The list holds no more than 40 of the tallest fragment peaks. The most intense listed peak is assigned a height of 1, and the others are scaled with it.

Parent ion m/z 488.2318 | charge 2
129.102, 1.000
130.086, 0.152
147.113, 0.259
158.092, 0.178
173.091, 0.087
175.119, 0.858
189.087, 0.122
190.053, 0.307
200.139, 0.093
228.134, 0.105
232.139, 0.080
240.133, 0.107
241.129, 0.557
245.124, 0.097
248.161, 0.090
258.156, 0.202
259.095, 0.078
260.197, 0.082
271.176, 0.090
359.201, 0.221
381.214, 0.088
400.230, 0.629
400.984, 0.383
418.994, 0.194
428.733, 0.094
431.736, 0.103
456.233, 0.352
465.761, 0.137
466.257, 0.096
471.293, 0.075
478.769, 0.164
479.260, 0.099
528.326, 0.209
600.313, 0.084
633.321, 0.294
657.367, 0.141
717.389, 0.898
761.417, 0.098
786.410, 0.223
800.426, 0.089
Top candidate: (ac)-M(ox)EEKPAGR
Posterior probability: 0.99
Modified residues: acetylation on the N-terminus and oxidation on M1
Molecular formula: C39H66N12O15S
Calculated monoisotopic mass: 974.4491 Da
Error: -0.1 ppm
Explained intensity: 32%
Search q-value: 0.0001
Observed mass: 974.449 Da
Annotation: 175.119 y1, 400.230 y4, 456.233 precursor-CH4SO++, 190.053 b1, 786.410 y7, 528.326 y5, 158.092 y1-NH3, 657.367 y6, 232.139 y2

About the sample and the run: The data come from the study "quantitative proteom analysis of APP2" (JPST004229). The sample material stems from Arabidopsis thaliana. Proteolysis: trypsin. Spectra were acquired by HCD fragmentation; the instrument was Orbitrap Exploris 480.